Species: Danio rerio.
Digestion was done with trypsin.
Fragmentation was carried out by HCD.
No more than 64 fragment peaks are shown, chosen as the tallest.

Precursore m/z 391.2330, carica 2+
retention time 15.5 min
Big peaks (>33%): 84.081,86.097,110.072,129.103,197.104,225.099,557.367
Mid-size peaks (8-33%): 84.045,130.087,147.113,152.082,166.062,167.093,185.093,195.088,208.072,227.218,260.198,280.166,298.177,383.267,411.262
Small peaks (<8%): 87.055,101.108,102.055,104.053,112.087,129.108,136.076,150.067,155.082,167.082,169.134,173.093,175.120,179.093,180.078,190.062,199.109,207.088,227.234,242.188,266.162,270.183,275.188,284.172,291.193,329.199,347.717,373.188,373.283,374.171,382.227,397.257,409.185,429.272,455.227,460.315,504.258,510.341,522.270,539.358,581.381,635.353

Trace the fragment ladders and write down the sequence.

A precursor at m/z 391.2330 with charge 2+ means a neutral mass of 780.451 Da.

y-ion ladder, read starting at the C-terminus, from H2O plus a proton (19.018):
y1 147.113: +128.095 = K
y2 260.198: +113.085 = L/I
y3 373.283: +113.085 = L/I
y4 460.315: +87.032 = S
y5 557.367: +97.052 = P
From the final y ion to the whole peptide (MH+): 224.09 = possibly H + S

From a start of one proton (1.007), the b ions read from the N-terminal end:
b2 225.099: +224.092 = possibly H + S
b4 409.185: +184.086 = possibly P + S
b5 522.270: +113.085 = L/I
b6 635.353: +113.083 = L/I
Last b ion to whole peptide (MH+, less water): 128.10 = K

That gives <gap 224.092>PSLLK; these steps do not settle the rest. Read L as L or I.

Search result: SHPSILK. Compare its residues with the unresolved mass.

224.092 = SH (calculated 224.091)
Whole peptide: calculated 780.449 Da, measured 780.451.

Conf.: 0.99
Explained peaks: y1 (147.113) | y2 (260.198) | y3 (373.283) | y4 (460.315) | y5 (557.367) | y6^2 (347.717) | b2 (225.099) | b4 (409.185) | b5 (522.270) | b6 (635.353) | y1-H2O (129.103) | y1-NH3 (130.087) | y2-H2O (242.188) | y5-H2O (539.358) | y5-H2O^2 (270.183) | b2-H2O (207.088) | b5-H2O (504.258) | a2 (197.104) | prec-H2O^2 (382.227) | int. PS-H2O (167.082) | int. PS (185.093) | int. PSI-H2O (280.166) | int. PSI (298.177) | int. PSIL (411.262) | Imm-K-NH3 (84.081) | Imm-L/I (86.097) | Imm-K (101.108) | Imm-H (110.072)